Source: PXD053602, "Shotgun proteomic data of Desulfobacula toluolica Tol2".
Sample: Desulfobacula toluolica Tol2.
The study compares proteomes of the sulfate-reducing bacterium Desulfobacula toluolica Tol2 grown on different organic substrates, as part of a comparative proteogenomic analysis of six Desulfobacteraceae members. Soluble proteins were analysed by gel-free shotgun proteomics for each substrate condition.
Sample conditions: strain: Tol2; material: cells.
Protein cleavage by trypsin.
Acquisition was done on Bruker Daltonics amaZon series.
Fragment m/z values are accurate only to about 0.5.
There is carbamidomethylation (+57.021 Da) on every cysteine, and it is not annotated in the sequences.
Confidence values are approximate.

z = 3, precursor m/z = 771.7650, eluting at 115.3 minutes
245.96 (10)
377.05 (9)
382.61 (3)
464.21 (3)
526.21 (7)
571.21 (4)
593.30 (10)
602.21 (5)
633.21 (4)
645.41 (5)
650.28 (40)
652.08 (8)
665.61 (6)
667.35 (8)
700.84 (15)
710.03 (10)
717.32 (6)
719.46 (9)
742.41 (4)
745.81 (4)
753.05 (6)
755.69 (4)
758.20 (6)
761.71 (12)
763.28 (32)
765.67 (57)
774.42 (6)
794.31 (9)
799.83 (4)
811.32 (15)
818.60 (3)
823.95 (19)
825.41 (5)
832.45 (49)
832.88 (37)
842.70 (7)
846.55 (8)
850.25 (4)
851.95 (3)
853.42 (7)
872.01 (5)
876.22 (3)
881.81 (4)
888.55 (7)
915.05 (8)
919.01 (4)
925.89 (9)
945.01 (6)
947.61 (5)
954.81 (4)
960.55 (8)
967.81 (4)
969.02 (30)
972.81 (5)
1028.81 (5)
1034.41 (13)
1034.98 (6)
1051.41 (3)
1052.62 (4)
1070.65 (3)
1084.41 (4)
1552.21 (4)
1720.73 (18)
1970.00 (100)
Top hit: LTEPLIVRPTSETIIGESMAR - 99%
PTMs: none
Mass error: +13.9 ppm
Share of listed intensity explained: 60%
Bonds covered: 11 of 20
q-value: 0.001
From protein: Proline--tRNA ligase (proS, K0NND7)
Location: 116-136
Species: Desulfobacula toluolica
Precursor neutral mass: 2312.273 Da
Residues the ladder does not order: L1-T2, P4-I6, R8-T13, A20-R21
Fragment assignments: 245.96 (y2), 377.05 (y3), 464.21 (y4), 526.21 (a5), 593.30 (y5), 633.21 (y6-NH3), 650.28 (y6), 667.35 (b6), 700.84 (y19 3+), 719.46 (b13 2+), 763.28 (y7), 765.67 (p-H2O 3+), 774.42 (y14 2+), 832.45 (b15 2+), 851.95 (b16-H2O 2+), 876.22 (y8), 925.89 (b17 2+), 969.02 (b18 2+), 1034.41 (b19 2+), 1720.73 (b16), 1970.00 (y18)